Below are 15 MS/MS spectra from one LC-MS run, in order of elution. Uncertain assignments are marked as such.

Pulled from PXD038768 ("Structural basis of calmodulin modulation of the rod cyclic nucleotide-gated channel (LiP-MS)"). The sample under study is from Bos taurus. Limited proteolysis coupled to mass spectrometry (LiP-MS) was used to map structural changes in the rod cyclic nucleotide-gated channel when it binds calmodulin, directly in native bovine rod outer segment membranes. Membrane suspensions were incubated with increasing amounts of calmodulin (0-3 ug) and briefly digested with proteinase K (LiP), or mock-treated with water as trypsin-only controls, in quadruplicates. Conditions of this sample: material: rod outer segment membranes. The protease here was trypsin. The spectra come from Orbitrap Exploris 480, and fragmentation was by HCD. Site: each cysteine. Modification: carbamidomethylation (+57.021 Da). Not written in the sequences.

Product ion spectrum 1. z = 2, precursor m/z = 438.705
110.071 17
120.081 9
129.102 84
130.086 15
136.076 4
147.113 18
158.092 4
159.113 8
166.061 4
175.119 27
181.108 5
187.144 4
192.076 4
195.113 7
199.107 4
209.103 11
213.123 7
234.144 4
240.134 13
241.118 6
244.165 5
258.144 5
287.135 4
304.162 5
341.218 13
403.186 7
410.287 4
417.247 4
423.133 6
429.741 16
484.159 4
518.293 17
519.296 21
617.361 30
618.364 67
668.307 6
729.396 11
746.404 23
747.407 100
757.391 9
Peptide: AHCDFVK
Estimated probability: 0.70
Next best: none
Interpreted peaks:
110.071 17 Imm-H
120.081 9 Imm-F
129.102 84 y1-H2O
130.086 15 y1-NH3
136.076 4 n/a
147.113 18 y1
158.092 4 n/a
159.113 8 n/a
166.061 4 n/a
175.119 27 n/a
181.108 5 a2
187.144 4 n/a
192.076 4 n/a
195.113 7 n/a
199.107 4 n/a
209.103 11 b2
213.123 7 n/a
234.144 4 n/a
240.134 13 n/a
241.118 6 n/a
244.165 5 n/a
258.144 5 n/a
287.135 4 n/a
304.162 5 n/a
341.218 13 n/a
403.186 7 y6++
410.287 4 n/a
417.247 4 n/a
423.133 6 n/a
429.741 16 n/a
484.159 4 b4
518.293 17 n/a
519.296 21 n/a
617.361 30 n/a
618.364 67 n/a
668.307 6 y5
729.396 11 n/a
746.404 23 n/a
747.407 100 n/a
757.391 9 n/a

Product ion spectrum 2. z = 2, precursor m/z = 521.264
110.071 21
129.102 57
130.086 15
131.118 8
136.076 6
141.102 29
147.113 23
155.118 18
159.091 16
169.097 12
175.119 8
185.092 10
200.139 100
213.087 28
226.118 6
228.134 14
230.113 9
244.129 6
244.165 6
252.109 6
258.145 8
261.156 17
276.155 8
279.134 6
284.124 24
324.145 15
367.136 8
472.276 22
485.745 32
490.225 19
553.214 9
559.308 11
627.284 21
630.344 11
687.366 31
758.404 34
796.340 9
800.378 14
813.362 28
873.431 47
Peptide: APDAGASPVEK
Estimated probability: 0.99
Next best: none
Formula: C44H72N12O17 | Calculated mass: 1040.5138 Da | Organism: Bos taurus | Order not fixed by the main ion series: P8-V9
Interpreted peaks:
110.071 21 n/a
129.102 57 y1-H2O
130.086 15 y1-NH3
131.118 8 n/a
136.076 6 n/a
141.102 29 a2
147.113 23 y1
155.118 18 n/a
159.091 16 n/a
169.097 12 b2
175.119 8 n/a
185.092 10 n/a
200.139 100 n/a
213.087 28 n/a
226.118 6 n/a
228.134 14 n/a
230.113 9 n/a
244.129 6 n/a
244.165 6 n/a
252.109 6 n/a
258.145 8 y2-H2O
261.156 17 n/a
276.155 8 y2
279.134 6 n/a
284.124 24 b3
324.145 15 n/a
367.136 8 n/a
472.276 22 y4
485.745 32 y10++
490.225 19 n/a
553.214 9 n/a
559.308 11 y5
627.284 21 n/a
630.344 11 y6
687.366 31 y7
758.404 34 y8
796.340 9 n/a
800.378 14 n/a
813.362 28 n/a
873.431 47 y9

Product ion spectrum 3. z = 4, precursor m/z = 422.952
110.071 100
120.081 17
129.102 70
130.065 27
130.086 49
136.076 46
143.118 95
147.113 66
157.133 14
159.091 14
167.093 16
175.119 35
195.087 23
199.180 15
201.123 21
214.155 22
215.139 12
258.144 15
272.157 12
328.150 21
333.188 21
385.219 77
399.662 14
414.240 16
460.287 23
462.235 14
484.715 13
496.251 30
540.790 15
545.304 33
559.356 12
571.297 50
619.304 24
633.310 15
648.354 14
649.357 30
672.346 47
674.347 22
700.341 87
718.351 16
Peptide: QDRYHDLGAHYSAR
Estimated probability: 0.80
Next best: none
Interpreted peaks:
110.071 100 Imm-H
120.081 17 n/a
129.102 70 n/a
130.065 27 n/a
130.086 49 n/a
136.076 46 Imm-Y
143.118 95 n/a
147.113 66 n/a
157.133 14 n/a
159.091 14 n/a
167.093 16 n/a
175.119 35 y1
195.087 23 n/a
199.180 15 n/a
201.123 21 n/a
214.155 22 n/a
215.139 12 n/a
258.144 15 n/a
272.157 12 n/a
328.150 21 n/a
333.188 21 y3
385.219 77 n/a
399.662 14 b6-NH3++
414.240 16 n/a
460.287 23 n/a
462.235 14 n/a
484.715 13 b8-NH3++
496.251 30 y4
540.790 15 n/a
545.304 33 n/a
559.356 12 n/a
571.297 50 n/a
619.304 24 n/a
633.310 15 y5
648.354 14 n/a
649.357 30 n/a
672.346 47 n/a
674.347 22 n/a
700.341 87 n/a
718.351 16 n/a

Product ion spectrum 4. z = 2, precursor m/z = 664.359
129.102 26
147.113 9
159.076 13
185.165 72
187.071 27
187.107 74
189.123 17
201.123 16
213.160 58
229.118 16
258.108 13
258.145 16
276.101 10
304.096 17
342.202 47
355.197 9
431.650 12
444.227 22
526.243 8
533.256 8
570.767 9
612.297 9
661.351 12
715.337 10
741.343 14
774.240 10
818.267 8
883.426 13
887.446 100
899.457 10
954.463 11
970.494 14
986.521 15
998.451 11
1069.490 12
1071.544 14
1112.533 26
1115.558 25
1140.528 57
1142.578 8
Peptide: LVEVPEKQEEK
Estimated probability: 0.99
Next best: none
Formula: C58H98N14O21 | Calculated mass: 1326.7031 Da | Order not fixed by the main ion series: L1-V2, P5-E6, Q8-E10
Interpreted peaks:
129.102 26 y1-H2O
147.113 9 y1
159.076 13 n/a
185.165 72 a2
187.071 27 n/a
187.107 74 n/a
189.123 17 n/a
201.123 16 VE-CO internal
213.160 58 b2
229.118 16 VE internal
258.108 13 QE internal
258.145 16 y2-H2O
276.101 10 n/a
304.096 17 n/a
342.202 47 b3
355.197 9 PEK internal
431.650 12 n/a
444.227 22 y7++
526.243 8 n/a
533.256 8 y4
570.767 9 n/a
612.297 9 PEKQE internal
661.351 12 y5
715.337 10 n/a
741.343 14 PEKQEE internal
774.240 10 n/a
818.267 8 n/a
883.426 13 n/a
887.446 100 y7
899.457 10 n/a
954.463 11 n/a
970.494 14 n/a
986.521 15 y8
998.451 11 n/a
1069.490 12 n/a
1071.544 14 n/a
1112.533 26 n/a
1115.558 25 y9
1140.528 57 n/a
1142.578 8 n/a

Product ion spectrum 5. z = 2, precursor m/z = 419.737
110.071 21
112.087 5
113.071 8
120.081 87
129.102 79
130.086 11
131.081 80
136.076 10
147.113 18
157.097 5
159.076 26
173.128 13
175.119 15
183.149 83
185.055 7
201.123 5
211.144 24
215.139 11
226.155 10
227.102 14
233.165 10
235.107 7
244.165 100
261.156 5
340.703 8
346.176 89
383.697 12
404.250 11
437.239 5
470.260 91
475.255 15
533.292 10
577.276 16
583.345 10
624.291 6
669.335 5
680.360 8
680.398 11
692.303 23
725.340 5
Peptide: SAPIPEPK
Estimated probability: 0.99
Next best: none
Formula: C38H63N9O12 | Calculated mass: 837.4596 Da | Organism: Bos taurus | Order not fixed by the main ion series: S1-A2, P5-E6
Interpreted peaks:
110.071 21 n/a
112.087 5 n/a
113.071 8 n/a
120.081 87 n/a
129.102 79 y1-H2O
130.086 11 y1-NH3
131.081 80 a2
136.076 10 n/a
147.113 18 y1
157.097 5 n/a
159.076 26 b2
173.128 13 n/a
175.119 15 n/a
183.149 83 n/a
185.055 7 n/a
201.123 5 n/a
211.144 24 n/a
215.139 11 n/a
226.155 10 y2-H2O
227.102 14 n/a
233.165 10 n/a
235.107 7 n/a
244.165 100 y2
261.156 5 n/a
340.703 8 y6++
346.176 89 n/a
383.697 12 n/a
404.250 11 n/a
437.239 5 PIPE internal
470.260 91 y4
475.255 15 n/a
533.292 10 n/a
577.276 16 n/a
583.345 10 y5
624.291 6 n/a
669.335 5 n/a
680.360 8 n/a
680.398 11 y6
692.303 23 n/a
725.340 5 n/a

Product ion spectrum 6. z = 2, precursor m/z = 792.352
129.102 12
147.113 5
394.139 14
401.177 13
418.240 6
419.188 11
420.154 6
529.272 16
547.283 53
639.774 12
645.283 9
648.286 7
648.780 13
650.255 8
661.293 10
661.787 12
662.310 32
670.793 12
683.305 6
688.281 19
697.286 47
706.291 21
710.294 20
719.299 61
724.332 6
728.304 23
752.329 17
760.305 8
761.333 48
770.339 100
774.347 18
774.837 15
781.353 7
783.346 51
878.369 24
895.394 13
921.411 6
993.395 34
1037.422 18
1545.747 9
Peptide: INAANIATDDERDK plus a calcium ion in place of two protons (+37.947 Da), site not determined
Estimated probability: 0.40
Next best: none
Interpreted peaks:
129.102 12 y1-H2O
147.113 5 y1
394.139 14 n/a
401.177 13 DER internal
418.240 6 y3
419.188 11 n/a
420.154 6 n/a
529.272 16 y4-H2O
547.283 53 y4
639.774 12 n/a
645.283 9 y5-NH3
648.286 7 n/a
648.780 13 n/a
650.255 8 n/a
661.293 10 n/a
661.787 12 b12++
662.310 32 y5
670.793 12 n/a
683.305 6 n/a
688.281 19 n/a
697.286 47 n/a
706.291 21 n/a
710.294 20 b13-H2O++
719.299 61 b13++
724.332 6 n/a
728.304 23 n/a
752.329 17 n/a
760.305 8 n/a
761.333 48 n/a
770.339 100 n/a
774.347 18 n/a
774.837 15 n/a
781.353 7 n/a
783.346 51 prec-H2O++
878.369 24 n/a
895.394 13 n/a
921.411 6 n/a
993.395 34 n/a
1037.422 18 b10
1545.747 9 n/a

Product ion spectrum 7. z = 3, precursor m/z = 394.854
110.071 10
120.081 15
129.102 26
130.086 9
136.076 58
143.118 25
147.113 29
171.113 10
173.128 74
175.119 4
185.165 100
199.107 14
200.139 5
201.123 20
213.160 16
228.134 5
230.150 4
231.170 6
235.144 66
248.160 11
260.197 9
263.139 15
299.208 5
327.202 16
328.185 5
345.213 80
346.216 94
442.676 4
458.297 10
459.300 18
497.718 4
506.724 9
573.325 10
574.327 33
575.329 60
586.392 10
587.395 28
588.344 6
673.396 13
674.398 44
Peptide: none found

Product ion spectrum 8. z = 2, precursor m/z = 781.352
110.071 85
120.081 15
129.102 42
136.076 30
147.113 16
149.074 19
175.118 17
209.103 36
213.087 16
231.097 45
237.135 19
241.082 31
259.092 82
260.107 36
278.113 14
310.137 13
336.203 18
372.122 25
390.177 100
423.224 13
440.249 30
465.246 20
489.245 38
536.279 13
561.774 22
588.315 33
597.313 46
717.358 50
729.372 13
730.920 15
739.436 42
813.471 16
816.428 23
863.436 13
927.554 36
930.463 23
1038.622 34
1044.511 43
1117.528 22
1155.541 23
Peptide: EEMQNNVEVVHAY
Estimated probability: 0.99
Next best: none
Formula: C66H100N18O24S | Calculated mass: 1560.6879 Da | Organism: Bos taurus | Order not fixed by the main ion series: M3-Q4, H11-Y13
Interpreted peaks:
110.071 85 Imm-H
120.081 15 n/a
129.102 42 n/a
136.076 30 Imm-Y
147.113 16 n/a
149.074 19 n/a
175.118 17 n/a
209.103 36 HA internal
213.087 16 n/a
231.097 45 a2
237.135 19 VH internal
241.082 31 b2-H2O
259.092 82 b2
260.107 36 MQ internal
278.113 14 n/a
310.137 13 n/a
336.203 18 VVH internal
372.122 25 b3-H2O
390.177 100 y3
423.224 13 n/a
440.249 30 n/a
465.246 20 EVVH internal
489.245 38 y4
536.279 13 n/a
561.774 22 n/a
588.315 33 y5
597.313 46 n/a
717.358 50 y6
729.372 13 n/a
730.920 15 n/a
739.436 42 n/a
813.471 16 n/a
816.428 23 y7
863.436 13 n/a
927.554 36 n/a
930.463 23 y8
1038.622 34 n/a
1044.511 43 y9
1117.528 22 n/a
1155.541 23 y10-NH3

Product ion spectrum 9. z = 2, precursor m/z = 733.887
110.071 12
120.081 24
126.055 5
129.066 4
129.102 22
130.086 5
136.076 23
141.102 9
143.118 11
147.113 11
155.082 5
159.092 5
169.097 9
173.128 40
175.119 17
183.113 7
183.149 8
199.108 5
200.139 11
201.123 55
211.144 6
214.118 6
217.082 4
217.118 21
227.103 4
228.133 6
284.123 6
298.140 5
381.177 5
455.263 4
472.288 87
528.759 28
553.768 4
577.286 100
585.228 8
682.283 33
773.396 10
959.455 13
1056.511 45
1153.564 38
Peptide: TVLPPGEWDPSIR
Estimated probability: 0.99
Next best: none
Formula: C67H103N17O20 | Calculated mass: 1465.7565 Da | Order not fixed by the main ion series: T1-V2, G6-E7, W8-D9, P10-I12
Interpreted peaks:
110.071 12 n/a
120.081 24 n/a
126.055 5 n/a
129.066 4 n/a
129.102 22 n/a
130.086 5 n/a
136.076 23 n/a
141.102 9 n/a
143.118 11 n/a
147.113 11 n/a
155.082 5 PG internal
159.092 5 Imm-W
169.097 9 n/a
173.128 40 a2
175.119 17 y1
183.113 7 b2-H2O
183.149 8 LP-CO internal
199.108 5 n/a
200.139 11 n/a
201.123 55 b2
211.144 6 LP internal
214.118 6 n/a
217.082 4 n/a
217.118 21 n/a
227.103 4 n/a
228.133 6 n/a
284.123 6 PGE internal
298.140 5 n/a
381.177 5 PPGE internal
455.263 4 y4-NH3
472.288 87 y4
528.759 28 y9++
553.768 4 n/a
577.286 100 y10++
585.228 8 PGEWD internal
682.283 33 PPGEWD internal
773.396 10 y6
959.455 13 y8
1056.511 45 y9
1153.564 38 y10

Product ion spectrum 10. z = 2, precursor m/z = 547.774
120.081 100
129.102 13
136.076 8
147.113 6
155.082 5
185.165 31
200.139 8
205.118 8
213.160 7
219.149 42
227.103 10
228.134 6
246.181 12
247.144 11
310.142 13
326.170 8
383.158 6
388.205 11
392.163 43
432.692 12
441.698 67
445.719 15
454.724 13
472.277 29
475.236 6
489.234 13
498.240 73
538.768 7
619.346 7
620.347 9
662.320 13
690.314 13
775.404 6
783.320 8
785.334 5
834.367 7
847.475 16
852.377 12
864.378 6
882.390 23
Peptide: VLPGVDALSSV + a calcium ion in place of two protons (+37.947 Da) (site open)
Estimated probability: 0.40
Next best: none
Interpreted peaks:
120.081 100 n/a
129.102 13 n/a
136.076 8 n/a
147.113 6 n/a
155.082 5 n/a
185.165 31 a2
200.139 8 n/a
205.118 8 y2
213.160 7 b2
219.149 42 n/a
227.103 10 n/a
228.134 6 n/a
246.181 12 n/a
247.144 11 n/a
310.142 13 n/a
326.170 8 n/a
383.158 6 n/a
388.205 11 n/a
392.163 43 n/a
432.692 12 n/a
441.698 67 n/a
445.719 15 n/a
454.724 13 n/a
472.277 29 n/a
475.236 6 n/a
489.234 13 n/a
498.240 73 n/a
538.768 7 prec-H2O++
619.346 7 n/a
620.347 9 n/a
662.320 13 a7
690.314 13 b7
775.404 6 n/a
783.320 8 n/a
785.334 5 y8
834.367 7 n/a
847.475 16 n/a
852.377 12 n/a
864.378 6 y9-H2O
882.390 23 y9

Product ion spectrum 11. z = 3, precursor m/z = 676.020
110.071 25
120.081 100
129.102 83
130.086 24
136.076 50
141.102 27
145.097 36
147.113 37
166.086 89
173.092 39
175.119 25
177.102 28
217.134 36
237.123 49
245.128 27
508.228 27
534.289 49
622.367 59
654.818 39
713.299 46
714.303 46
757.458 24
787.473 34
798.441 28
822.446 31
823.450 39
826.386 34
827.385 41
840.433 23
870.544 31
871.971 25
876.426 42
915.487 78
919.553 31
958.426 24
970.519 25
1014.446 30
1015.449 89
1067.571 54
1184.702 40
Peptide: TANVVAHGFTNLFILDKK, carrying a calcium ion in place of two protons (+37.947 Da) at an undetermined site
Estimated probability: 0.30
Next best: none
Interpreted peaks:
110.071 25 Imm-H
120.081 100 Imm-F
129.102 83 y1-H2O
130.086 24 y1-NH3
136.076 50 n/a
141.102 27 n/a
145.097 36 a2
147.113 37 y1
166.086 89 n/a
173.092 39 b2
175.119 25 n/a
177.102 28 n/a
217.134 36 n/a
237.123 49 n/a
245.128 27 n/a
508.228 27 n/a
534.289 49 n/a
622.367 59 n/a
654.818 39 n/a
713.299 46 n/a
714.303 46 n/a
757.458 24 n/a
787.473 34 n/a
798.441 28 n/a
822.446 31 n/a
823.450 39 n/a
826.386 34 n/a
827.385 41 n/a
840.433 23 n/a
870.544 31 n/a
871.971 25 n/a
876.426 42 b16++
915.487 78 n/a
919.553 31 n/a
958.426 24 n/a
970.519 25 n/a
1014.446 30 n/a
1015.449 89 n/a
1067.571 54 n/a
1184.702 40 n/a

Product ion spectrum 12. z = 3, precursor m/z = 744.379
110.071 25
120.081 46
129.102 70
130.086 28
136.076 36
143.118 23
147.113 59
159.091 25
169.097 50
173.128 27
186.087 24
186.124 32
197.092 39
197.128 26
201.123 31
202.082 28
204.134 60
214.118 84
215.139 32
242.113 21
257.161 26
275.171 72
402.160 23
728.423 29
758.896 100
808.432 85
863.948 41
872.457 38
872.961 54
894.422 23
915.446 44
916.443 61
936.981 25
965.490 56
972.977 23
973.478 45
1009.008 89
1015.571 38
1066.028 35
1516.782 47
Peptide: VNSGEQVTEELIREELEAGK via the M+1 peak
Estimated probability: 0.99
Next best: none
Formula: C93H156N26O37 | Calculated mass: 2229.1125 Da | Organism: Bos taurus | Order not fixed by the main ion series: T8-E17
Interpreted peaks:
110.071 25 n/a
120.081 46 n/a
129.102 70 y1-H2O
130.086 28 y1-NH3
136.076 36 n/a
143.118 23 n/a
147.113 59 y1
159.091 25 n/a
169.097 50 n/a
173.128 27 VT-CO internal
186.087 24 n/a
186.124 32 a2
197.092 39 b2-NH3
197.128 26 n/a
201.123 31 VT internal
202.082 28 NS internal
204.134 60 y2
214.118 84 b2
215.139 32 n/a
242.113 21 n/a
257.161 26 y3-H2O
275.171 72 y3
402.160 23 SGEQ internal
728.423 29 n/a
758.896 100 y13++
808.432 85 y14++
863.948 41 y15-NH3++
872.457 38 y15++
872.961 54 y15++ iso1
894.422 23 n/a
915.446 44 n/a
916.443 61 n/a
936.981 25 y16++
965.490 56 y17++
972.977 23 n/a
973.478 45 n/a
1009.008 89 y18++
1015.571 38 n/a
1066.028 35 y19++
1516.782 47 y13

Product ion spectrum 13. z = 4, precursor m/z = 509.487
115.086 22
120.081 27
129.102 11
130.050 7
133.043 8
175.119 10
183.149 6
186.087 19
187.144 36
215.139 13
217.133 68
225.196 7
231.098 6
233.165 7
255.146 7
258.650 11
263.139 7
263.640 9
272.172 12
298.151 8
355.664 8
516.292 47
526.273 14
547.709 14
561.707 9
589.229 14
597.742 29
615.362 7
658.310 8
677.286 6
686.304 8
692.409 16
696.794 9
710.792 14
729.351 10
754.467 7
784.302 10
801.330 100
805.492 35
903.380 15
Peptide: ANIPIMDTGENPEVPFPR with a calcium ion in place of two protons (+37.947 Da); the site is not settled
Estimated probability: 0.40
Next best: none
Interpreted peaks:
115.086 22 n/a
120.081 27 Imm-F
129.102 11 n/a
130.050 7 n/a
133.043 8 n/a
175.119 10 y1
183.149 6 n/a
186.087 19 b2
187.144 36 n/a
215.139 13 n/a
217.133 68 n/a
225.196 7 n/a
231.098 6 n/a
233.165 7 n/a
255.146 7 y2-NH3
258.650 11 y4++
263.139 7 n/a
263.640 9 n/a
272.172 12 y2
298.151 8 n/a
355.664 8 n/a
516.292 47 y4
526.273 14 n/a
547.709 14 n/a
561.707 9 n/a
589.229 14 n/a
597.742 29 n/a
615.362 7 y5
658.310 8 n/a
677.286 6 n/a
686.304 8 n/a
692.409 16 n/a
696.794 9 n/a
710.792 14 n/a
729.351 10 n/a
754.467 7 n/a
784.302 10 n/a
801.330 100 n/a
805.492 35 n/a
903.380 15 n/a

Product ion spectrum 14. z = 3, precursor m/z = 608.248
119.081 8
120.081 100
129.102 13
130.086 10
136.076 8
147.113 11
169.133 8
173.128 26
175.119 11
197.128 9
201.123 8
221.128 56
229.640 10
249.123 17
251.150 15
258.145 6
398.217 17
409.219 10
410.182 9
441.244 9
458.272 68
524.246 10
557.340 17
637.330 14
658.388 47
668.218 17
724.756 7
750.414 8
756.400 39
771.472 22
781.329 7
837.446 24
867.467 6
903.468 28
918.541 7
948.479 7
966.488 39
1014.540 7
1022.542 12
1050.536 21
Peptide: TCDGVQCAFEELVEK with a calcium ion in place of two protons (+37.947 Da); the site is not settled
Estimated probability: 0.40
Next best: none
Interpreted peaks:
119.081 8 n/a
120.081 100 Imm-F
129.102 13 y1-H2O
130.086 10 y1-NH3
136.076 8 n/a
147.113 11 y1
169.133 8 n/a
173.128 26 n/a
175.119 11 n/a
197.128 9 n/a
201.123 8 n/a
221.128 56 n/a
229.640 10 n/a
249.123 17 n/a
251.150 15 n/a
258.145 6 y2-H2O
398.217 17 n/a
409.219 10 n/a
410.182 9 n/a
441.244 9 n/a
458.272 68 n/a
524.246 10 n/a
557.340 17 n/a
637.330 14 n/a
658.388 47 n/a
668.218 17 n/a
724.756 7 n/a
750.414 8 n/a
756.400 39 n/a
771.472 22 n/a
781.329 7 y13++
837.446 24 n/a
867.467 6 n/a
903.468 28 n/a
918.541 7 n/a
948.479 7 n/a
966.488 39 n/a
1014.540 7 n/a
1022.542 12 n/a
1050.536 21 n/a

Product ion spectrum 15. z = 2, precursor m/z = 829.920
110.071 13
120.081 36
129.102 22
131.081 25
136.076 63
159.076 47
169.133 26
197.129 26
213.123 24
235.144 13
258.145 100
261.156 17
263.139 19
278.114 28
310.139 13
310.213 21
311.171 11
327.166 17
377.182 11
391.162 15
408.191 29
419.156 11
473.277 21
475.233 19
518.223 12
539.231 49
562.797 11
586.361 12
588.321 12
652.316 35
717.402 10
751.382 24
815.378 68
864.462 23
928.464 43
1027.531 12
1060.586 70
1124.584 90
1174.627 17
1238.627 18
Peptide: SAVYNPVIYIMM[Oxidation]NK
Estimated probability: 0.98
Next best: none
Formula: C75H119N17O21S2 | Calculated mass: 1657.8208 Da | Organism: Bos taurus | Order not fixed by the main ion series: S1-A2, N13-K14
Interpreted peaks:
110.071 13 n/a
120.081 36 n/a
129.102 22 y1-H2O
131.081 25 a2
136.076 63 Imm-Y
159.076 47 b2
169.133 26 PV-CO internal
197.129 26 PV internal
213.123 24 n/a
235.144 13 VY-CO internal
258.145 100 b3
261.156 17 y2
263.139 19 VY internal
278.114 28 YN internal
310.139 13 n/a
310.213 21 PVI internal
311.171 11 NPV internal
327.166 17 n/a
377.182 11 VYN internal
391.162 15 y3-NH3
408.191 29 y3
419.156 11 n/a
473.277 21 PVIY internal
475.233 19 y4-CH4SO
518.223 12 b5-NH3
539.231 49 y4
562.797 11 y9++
586.361 12 PVIYI internal
588.321 12 y5-CH4SO
652.316 35 y5
717.402 10 PVIYIM internal
751.382 24 y6-CH4SO
815.378 68 y6
864.462 23 y7-CH4SO
928.464 43 y7
1027.531 12 y8
1060.586 70 y9-CH4SO
1124.584 90 y9
1174.627 17 y10-CH4SO
1238.627 18 y10